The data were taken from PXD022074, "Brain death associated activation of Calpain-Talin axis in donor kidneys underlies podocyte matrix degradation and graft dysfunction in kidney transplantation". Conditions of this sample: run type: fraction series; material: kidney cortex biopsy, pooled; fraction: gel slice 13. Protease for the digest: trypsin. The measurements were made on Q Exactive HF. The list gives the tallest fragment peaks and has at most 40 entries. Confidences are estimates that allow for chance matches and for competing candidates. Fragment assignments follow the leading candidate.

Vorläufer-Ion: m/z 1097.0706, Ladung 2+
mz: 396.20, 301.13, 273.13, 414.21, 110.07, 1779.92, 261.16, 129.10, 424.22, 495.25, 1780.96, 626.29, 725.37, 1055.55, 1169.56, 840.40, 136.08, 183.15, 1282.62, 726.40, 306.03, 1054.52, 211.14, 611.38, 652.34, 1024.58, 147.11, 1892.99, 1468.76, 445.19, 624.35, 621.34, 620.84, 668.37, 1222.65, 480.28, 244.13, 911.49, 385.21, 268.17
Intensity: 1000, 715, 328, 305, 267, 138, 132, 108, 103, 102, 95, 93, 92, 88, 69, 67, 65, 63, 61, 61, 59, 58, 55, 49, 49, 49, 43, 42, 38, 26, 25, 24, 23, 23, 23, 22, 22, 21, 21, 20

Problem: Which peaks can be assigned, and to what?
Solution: 147.11 y1, 261.16 y2, 424.22 y3, 495.25 y4, 626.29 y5, 725.37 y6, 840.40 y7, 1054.52 y9, 1169.56 y10, 1282.62 y11, 1779.92 y16, 1892.99 y17, 301.13 b2, 414.21 b3, 624.35 b5, 911.49 b8, 1024.58 b9, 620.84 b11²⁺, 1468.76 b13, 129.10 y1-H2O, 244.13 y2-NH3, 396.20 b3-H2O, 1222.65 b11-H2O, 668.37 b12-H2O²⁺, 273.13 a2, 183.15 internal LP-CO, 211.14 internal LP, 385.21 internal PLSS, 445.19 internal DTLD, 611.38 internal PLSSIL, 110.07 imm. H, 136.08 imm. Y, 621.34 b11²⁺ M+1

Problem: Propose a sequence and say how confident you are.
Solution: HYLPLSSILDTLDVMAYNK [0.99]

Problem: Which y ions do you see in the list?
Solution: y1, y2, y3, y4, y5, y6, y7, y9, y10, y11, y16 and y17.